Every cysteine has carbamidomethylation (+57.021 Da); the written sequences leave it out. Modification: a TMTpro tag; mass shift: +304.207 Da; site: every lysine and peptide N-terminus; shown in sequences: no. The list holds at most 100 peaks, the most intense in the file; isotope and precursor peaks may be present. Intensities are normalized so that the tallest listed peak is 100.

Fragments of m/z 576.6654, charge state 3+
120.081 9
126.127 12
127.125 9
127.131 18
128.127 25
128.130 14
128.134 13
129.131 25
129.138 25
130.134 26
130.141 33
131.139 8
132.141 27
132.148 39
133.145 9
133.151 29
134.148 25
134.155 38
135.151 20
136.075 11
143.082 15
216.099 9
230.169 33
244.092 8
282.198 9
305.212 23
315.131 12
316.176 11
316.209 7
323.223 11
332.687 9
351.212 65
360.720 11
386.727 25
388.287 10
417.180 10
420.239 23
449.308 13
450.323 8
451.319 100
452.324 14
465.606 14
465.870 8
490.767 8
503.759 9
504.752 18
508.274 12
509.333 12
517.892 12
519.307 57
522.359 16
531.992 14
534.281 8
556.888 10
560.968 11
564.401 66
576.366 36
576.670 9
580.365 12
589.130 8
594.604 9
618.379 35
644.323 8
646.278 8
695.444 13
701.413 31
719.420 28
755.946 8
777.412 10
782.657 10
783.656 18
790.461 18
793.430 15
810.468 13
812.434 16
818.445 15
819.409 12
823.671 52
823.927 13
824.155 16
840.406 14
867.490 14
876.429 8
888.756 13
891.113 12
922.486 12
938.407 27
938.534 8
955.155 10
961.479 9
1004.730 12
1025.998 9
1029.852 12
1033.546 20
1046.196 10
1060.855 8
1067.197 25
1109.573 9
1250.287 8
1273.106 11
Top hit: DVVTAAGDMLK (confident)
Modifications: only the fixed ones
Error: -2.4 ppm
Matched intensity: 50%
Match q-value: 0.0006
Neutral mass: 1726.974 Da
Peak identities:
- y1, 451.319
- y2, 564.401
- y3, 695.444
- y4, 810.468
- y5, 867.490
- y6, 938.534
- b1, 420.239
- b2, 519.307
- b3, 618.379
- b4, 719.420
- b5, 790.461
- b8, 1033.546
- b4-H2O, 701.413
- int(AGD), 244.092
- int(AAGD), 315.131
- int(GDML), 417.180
- whole tag, 305.212
- reporter ion, 126.127
- reporter ion, 127.125
- reporter ion, 127.131
- reporter ion, 128.127
- reporter ion, 128.130
- reporter ion, 128.134
- reporter ion, 129.131
- reporter ion, 129.138
- reporter ion, 130.134
- reporter ion, 130.141
- reporter ion, 131.139
- reporter ion, 132.141
- reporter ion, 132.148
- reporter ion, 133.145
- reporter ion, 133.151
- reporter ion, 134.148
- reporter ion, 134.155
- reporter ion, 135.151
- y1 iso1, 452.324

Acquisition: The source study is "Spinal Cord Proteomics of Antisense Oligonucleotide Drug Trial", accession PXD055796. Derived from Homo sapiens. Proteins were proteolysed with trypsin. Instrument used: Orbitrap Astral. Fragmentation used: HCD.